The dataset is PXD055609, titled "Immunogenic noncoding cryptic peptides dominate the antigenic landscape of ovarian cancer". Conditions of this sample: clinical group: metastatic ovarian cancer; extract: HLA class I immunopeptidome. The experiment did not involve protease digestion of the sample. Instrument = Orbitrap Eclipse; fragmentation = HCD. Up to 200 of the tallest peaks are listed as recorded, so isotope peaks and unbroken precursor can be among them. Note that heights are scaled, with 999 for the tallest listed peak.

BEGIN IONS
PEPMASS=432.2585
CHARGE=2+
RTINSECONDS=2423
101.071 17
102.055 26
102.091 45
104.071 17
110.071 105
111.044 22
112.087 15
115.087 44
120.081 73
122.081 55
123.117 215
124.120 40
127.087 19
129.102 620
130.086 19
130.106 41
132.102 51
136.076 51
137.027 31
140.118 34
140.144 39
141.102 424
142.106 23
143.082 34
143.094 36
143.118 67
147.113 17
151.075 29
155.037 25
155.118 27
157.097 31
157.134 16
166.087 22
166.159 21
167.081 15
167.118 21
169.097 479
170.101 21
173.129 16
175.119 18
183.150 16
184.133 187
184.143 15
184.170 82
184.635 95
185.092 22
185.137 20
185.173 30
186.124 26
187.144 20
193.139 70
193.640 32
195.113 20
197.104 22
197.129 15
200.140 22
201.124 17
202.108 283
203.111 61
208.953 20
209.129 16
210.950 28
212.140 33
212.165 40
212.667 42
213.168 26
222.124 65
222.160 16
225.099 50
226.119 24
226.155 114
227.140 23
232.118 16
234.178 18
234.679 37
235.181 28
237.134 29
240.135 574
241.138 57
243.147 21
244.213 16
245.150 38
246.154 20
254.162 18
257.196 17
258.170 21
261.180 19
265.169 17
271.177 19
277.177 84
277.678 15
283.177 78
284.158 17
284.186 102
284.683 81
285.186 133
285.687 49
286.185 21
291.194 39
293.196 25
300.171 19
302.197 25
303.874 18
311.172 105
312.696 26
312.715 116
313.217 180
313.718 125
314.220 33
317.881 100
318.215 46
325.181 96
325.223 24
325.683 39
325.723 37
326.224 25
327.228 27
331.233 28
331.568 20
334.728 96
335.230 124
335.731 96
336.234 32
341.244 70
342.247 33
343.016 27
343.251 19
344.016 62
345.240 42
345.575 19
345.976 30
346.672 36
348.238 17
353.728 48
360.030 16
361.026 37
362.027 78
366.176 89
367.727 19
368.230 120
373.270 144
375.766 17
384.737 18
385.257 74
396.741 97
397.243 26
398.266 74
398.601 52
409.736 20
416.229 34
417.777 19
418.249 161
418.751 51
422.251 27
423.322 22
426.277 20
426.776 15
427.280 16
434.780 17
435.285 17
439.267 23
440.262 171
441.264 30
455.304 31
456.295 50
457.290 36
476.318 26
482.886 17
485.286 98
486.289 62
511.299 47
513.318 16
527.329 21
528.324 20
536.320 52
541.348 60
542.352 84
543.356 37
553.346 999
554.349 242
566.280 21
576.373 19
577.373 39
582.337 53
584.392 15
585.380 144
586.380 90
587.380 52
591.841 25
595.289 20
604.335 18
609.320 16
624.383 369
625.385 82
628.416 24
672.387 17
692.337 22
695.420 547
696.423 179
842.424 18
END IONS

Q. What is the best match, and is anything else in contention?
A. APAAPAPRL - 99%

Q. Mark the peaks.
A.
mz,ion
132.102,y(1)
385.257,y(3)
456.295,y(4)
553.346,y(5)
277.177,y(5)^2
624.383,y(6)
312.696,y(6)^2
695.420,y(7)
396.741,y(8)^2
169.097,b(2)
240.135,b(3)
311.172,b(4)
271.177,y(2)-17
368.230,y(3)-17
439.267,y(4)-17
536.320,y(5)-17
222.124,b(3)-18
141.102,a(2)
212.140,a(3)
283.177,a(4)
115.087,int AA-28
143.082,int AA
254.162,int PR
422.251,int PAPR
112.087,Imm-R-17
142.106,a(2) 13C
170.101,b(2) 13C
241.138,b(3) 13C
277.678,y(5)^2 13C
397.243,y(8)^2 13C
554.349,y(5) 13C
625.385,y(6) 13C
696.423,y(7) 13C